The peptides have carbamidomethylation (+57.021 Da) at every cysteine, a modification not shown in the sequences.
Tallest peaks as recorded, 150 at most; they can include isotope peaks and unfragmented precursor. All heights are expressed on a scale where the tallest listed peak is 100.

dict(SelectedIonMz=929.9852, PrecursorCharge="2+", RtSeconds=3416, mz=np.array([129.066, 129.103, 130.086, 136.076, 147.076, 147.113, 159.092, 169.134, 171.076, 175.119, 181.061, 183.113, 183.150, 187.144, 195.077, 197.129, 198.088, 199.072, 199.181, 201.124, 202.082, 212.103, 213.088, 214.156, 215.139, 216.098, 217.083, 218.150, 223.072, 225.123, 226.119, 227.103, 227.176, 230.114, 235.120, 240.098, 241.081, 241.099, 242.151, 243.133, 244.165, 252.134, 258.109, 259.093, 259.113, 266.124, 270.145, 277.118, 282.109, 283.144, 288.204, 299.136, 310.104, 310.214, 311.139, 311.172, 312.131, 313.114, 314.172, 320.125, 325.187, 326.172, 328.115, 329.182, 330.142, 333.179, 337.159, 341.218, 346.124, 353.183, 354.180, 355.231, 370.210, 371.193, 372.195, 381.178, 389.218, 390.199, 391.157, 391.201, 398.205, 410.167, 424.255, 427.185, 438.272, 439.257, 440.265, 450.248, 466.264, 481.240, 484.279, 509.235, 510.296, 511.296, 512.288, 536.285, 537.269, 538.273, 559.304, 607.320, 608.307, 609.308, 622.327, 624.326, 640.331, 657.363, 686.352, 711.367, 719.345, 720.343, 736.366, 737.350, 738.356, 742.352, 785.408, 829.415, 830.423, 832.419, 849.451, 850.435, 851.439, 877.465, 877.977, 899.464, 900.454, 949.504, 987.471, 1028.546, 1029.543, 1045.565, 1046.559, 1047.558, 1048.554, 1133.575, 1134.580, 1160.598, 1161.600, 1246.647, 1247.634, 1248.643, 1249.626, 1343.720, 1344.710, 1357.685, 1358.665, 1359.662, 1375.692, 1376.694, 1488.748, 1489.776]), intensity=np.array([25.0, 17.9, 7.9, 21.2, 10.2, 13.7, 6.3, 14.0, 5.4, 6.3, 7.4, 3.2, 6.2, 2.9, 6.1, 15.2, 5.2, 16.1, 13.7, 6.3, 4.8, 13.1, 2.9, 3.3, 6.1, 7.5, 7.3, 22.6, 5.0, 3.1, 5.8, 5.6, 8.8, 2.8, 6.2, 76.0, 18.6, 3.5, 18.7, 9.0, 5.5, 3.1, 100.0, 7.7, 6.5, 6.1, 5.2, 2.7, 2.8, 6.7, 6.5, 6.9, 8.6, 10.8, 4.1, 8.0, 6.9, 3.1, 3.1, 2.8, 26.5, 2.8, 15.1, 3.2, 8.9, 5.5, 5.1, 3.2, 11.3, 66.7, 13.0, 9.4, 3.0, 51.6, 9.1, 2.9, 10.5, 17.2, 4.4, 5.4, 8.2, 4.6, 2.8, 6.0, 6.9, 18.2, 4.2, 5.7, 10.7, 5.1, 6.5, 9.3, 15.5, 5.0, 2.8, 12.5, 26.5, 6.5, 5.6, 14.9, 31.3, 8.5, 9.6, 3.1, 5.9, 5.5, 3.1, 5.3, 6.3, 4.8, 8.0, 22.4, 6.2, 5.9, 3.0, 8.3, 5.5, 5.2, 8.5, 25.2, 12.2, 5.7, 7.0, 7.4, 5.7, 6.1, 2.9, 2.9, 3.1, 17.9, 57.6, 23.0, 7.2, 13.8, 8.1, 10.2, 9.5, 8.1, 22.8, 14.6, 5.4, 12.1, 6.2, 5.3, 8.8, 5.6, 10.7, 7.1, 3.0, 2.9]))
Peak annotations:
m/z 129.10: y1-H2O
m/z 130.09: y1-NH3
m/z 147.11: y1
m/z 169.13: PV-CO internal
m/z 197.13: PV internal
m/z 198.09: QS-H2O internal
m/z 199.18: LL-CO internal
m/z 201.12: y2-NH3
m/z 202.08: SN internal
m/z 212.10: NP internal
m/z 214.16: QL-CO internal
m/z 215.14: LE-CO internal
m/z 216.10: QS internal
m/z 218.15: y2
m/z 225.12: LE-H2O internal
m/z 227.18: LL internal
m/z 230.11: a2
m/z 240.10: b2-H2O
m/z 241.08: b2-NH3
m/z 241.10: b2-H2O isotope
m/z 242.15: QL internal
m/z 243.13: LE internal
m/z 258.11: b2
m/z 259.11: b2 isotope
m/z 299.14: SNP internal
m/z 310.21: PVL internal
m/z 311.17: NPV internal
m/z 312.13: QSN-H2O internal
m/z 314.17: LEA internal
m/z 320.13: FGN[Deamidated] internal
m/z 329.18: LQS internal
m/z 330.14: QSN internal
m/z 333.18: y3
m/z 353.18: b3-H2O
m/z 371.19: b3
m/z 372.20: b3 isotope
m/z 390.20: y4
m/z 391.20: y4 isotope
m/z 398.21: SNPV internal
m/z 424.26: NPVL internal
m/z 439.26: PVLE internal
m/z 466.26: b4-H2O
m/z 484.28: b4
m/z 510.30: PVLEA internal
m/z 511.30: PVLEA internal isotope
m/z 537.27: y5
m/z 538.27: y5 isotope
m/z 608.31: y6
m/z 609.31: y6 isotope
m/z 624.33: y12++
m/z 657.36: PVLEAF internal
m/z 719.35: y7-H2O
m/z 720.34: y7-H2O isotope
m/z 737.35: y7
m/z 738.36: y7 isotope
m/z 832.42: y8-H2O
m/z 850.44: y8
m/z 851.44: y8 isotope
m/z 949.50: y9
m/z 1028.55: y10-H2O
m/z 1029.54: y10-H2O isotope
m/z 1046.56: y10
m/z 1047.56: y10 isotope
m/z 1048.55: y10 2nd isotope
m/z 1160.60: y11
m/z 1161.60: y11 isotope
m/z 1247.63: y12
m/z 1248.64: y12 isotope
m/z 1357.69: y13-H2O
m/z 1358.67: y13-NH3
m/z 1359.66: y13-NH3 isotope
m/z 1375.69: y13
m/z 1376.69: y13 isotope
Ranking: {"EQLLQSNPVLEAFGN[Deamidated]AK": "almost certain"}
Modifications: deamidation on N15
Calculated monoisotopic mass: 1857.9472 Da
Matched intensity: 65%
Cleavages seen: 15 of 16

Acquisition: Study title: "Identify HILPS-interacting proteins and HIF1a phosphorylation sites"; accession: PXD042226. The sample under study is from Homo sapiens. The sample: material: in vitro kinase reaction (recombinant GST-HIF1a); treatment: kinase: PLK1 K82R (kinase-dead control). The digestion used trypsin. Fragmentation: HCD; instrument: Q Exactive.